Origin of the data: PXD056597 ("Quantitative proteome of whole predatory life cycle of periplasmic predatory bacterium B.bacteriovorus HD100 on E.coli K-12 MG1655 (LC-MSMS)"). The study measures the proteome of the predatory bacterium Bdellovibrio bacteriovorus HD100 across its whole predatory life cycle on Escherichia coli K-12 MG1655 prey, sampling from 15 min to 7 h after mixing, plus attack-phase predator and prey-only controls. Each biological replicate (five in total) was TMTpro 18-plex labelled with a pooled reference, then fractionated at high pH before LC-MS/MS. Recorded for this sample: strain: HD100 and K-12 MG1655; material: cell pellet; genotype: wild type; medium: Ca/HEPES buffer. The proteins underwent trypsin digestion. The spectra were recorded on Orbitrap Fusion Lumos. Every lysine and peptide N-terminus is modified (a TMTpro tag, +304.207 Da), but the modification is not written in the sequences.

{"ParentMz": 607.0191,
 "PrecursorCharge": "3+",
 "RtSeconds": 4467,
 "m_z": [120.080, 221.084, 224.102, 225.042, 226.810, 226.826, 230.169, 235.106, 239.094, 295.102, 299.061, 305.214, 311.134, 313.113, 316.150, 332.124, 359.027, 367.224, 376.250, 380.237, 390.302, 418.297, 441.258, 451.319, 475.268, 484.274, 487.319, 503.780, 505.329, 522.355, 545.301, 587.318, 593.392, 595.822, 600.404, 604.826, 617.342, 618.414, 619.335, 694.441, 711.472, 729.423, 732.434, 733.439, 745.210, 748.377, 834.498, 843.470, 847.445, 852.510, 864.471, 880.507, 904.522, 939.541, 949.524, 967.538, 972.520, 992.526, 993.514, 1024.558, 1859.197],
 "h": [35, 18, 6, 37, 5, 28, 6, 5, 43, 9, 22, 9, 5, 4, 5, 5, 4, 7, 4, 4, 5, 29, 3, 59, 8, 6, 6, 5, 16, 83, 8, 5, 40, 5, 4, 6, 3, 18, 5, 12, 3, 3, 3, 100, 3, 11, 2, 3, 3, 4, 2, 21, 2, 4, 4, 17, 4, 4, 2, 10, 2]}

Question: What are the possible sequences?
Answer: ISLDFSGTTAAK [99%]

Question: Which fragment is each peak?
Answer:
- y(1), 451.319
- y(2), 522.355
- y(3), 593.392
- y(4), 694.441
- y(6), 852.510
- y(7), 939.541
- b(1), 418.297
- b(2), 505.329
- b(3), 618.414
- b(4), 733.439
- b(5), 880.507
- b(6), 967.538
- b(7), 1024.558
- y(6)-18, 834.498
- b(2)-18, 487.319
- b(3)-18, 600.404
- b(6)-18, 949.524
- a(1), 390.302
- int. FS, 235.106
- int. SLD, 316.150
- F immonium, 120.080
- cleaved tag, 305.214
Likely interfering peptide: AENEVQNALAAVER, 3+, precursor 606.66. Ions: y(5) 545.301, b(3) 619.335, y(7) 729.423, b(4) 748.377, y(8) 843.470, b(5) 847.445